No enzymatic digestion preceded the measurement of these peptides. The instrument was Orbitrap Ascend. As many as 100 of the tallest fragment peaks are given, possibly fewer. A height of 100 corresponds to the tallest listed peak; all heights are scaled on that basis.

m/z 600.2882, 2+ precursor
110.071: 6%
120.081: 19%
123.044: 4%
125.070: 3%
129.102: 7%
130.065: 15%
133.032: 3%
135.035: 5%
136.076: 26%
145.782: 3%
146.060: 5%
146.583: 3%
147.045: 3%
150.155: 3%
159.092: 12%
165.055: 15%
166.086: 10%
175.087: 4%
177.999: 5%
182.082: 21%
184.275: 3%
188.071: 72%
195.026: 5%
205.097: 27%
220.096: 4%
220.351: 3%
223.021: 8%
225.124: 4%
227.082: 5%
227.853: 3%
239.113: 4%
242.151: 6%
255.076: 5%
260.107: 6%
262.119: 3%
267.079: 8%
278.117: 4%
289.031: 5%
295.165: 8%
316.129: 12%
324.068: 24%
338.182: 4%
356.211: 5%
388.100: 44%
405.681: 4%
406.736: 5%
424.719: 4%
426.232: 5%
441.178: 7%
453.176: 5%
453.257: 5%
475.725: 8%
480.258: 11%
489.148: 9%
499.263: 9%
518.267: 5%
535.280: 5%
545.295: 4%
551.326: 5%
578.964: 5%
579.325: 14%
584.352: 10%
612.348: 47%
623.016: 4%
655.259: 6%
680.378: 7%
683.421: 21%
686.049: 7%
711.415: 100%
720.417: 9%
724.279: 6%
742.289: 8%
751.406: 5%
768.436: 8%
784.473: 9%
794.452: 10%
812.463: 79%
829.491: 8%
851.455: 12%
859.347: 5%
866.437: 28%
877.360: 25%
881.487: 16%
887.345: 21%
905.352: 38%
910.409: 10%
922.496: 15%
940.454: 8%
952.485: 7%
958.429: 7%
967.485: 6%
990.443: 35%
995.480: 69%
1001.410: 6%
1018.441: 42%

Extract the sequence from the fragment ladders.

In neutral form, the 2+ precursor at m/z 600.2882 has a mass of 1198.562 Da.

Series: b; read from: N-terminus; start: a proton (1.007):
b2 242.151: +241.144 = a gap, perhaps L/I + Q
b4 480.258: +238.107 = a gap, perhaps H + T
b5 579.325: +99.067 = V
b6 680.378: +101.053 = T
b7 751.406: +71.028 = A
b8 866.437: +115.031 = D
b9 995.480: +129.043 = E
Going from the last b ion to the whole peptide (MH+ minus water): 186.08 = W

So far the sequence reads (241.144 Da)(238.107 Da)VTADEW, with masses in place of the unread parts.

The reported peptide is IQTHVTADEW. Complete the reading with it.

IQ weighs 241.143, for the gap of 241.144.
TH weighs 238.107, for the gap of 238.107.
Calculated mass 1198.562 Da; observed 1198.562 Da.

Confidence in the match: confident
Fragment annotation:
m/z 205.097: y1
m/z 958.429: y8
m/z 242.151: b2
m/z 480.258: b4
m/z 579.325: b5
m/z 680.378: b6
m/z 751.406: b7
m/z 866.437: b8
m/z 995.480: b9
m/z 316.129: y2-H2O
m/z 225.124: b2-NH3
m/z 424.719: b8-H2O²⁺
m/z 967.485: a9
m/z 110.071: imm. H
m/z 159.092: imm. W